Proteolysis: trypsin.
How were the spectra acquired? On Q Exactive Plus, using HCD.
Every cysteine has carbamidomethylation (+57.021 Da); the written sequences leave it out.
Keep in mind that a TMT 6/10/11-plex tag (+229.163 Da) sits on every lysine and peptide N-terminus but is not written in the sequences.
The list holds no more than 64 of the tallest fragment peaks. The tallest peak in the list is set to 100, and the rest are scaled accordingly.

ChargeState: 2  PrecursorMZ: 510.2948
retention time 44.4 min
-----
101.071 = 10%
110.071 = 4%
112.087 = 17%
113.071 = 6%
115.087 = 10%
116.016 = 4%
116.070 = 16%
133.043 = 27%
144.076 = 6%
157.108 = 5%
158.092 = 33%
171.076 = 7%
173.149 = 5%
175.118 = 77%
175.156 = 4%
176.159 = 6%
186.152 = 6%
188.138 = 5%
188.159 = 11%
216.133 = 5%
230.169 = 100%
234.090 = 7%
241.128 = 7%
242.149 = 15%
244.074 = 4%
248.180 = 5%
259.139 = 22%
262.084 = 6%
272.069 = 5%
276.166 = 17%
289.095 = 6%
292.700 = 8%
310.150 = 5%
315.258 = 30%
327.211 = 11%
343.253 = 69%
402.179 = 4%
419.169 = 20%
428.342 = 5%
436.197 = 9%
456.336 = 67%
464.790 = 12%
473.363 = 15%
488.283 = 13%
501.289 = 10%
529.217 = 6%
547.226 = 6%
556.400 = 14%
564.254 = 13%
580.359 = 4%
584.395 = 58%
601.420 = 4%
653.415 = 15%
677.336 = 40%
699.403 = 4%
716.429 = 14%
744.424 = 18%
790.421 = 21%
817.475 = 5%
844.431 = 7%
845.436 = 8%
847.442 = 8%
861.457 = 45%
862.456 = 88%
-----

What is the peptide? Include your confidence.
IIGANM(+15.99)R
Estimated confidence: fairly high
Next best: none close

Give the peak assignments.
112.087 Imm-R-NH3 | 157.108 y1-H2O+ | 158.092 y1-NH3+ | 175.118 y1+ | 230.169 intact tag | 242.149 internal-IGA | 315.258 a1+ | 343.253 b1+ | 419.169 y3-NH3+ | 428.342 a2+ | 436.197 y3+ | 456.336 b2+ | 501.289 parent-H2O++ | 547.226 y5-NH3+ | 556.400 a4+ | 564.254 y5+ | 584.395 b4+ | 677.336 y6+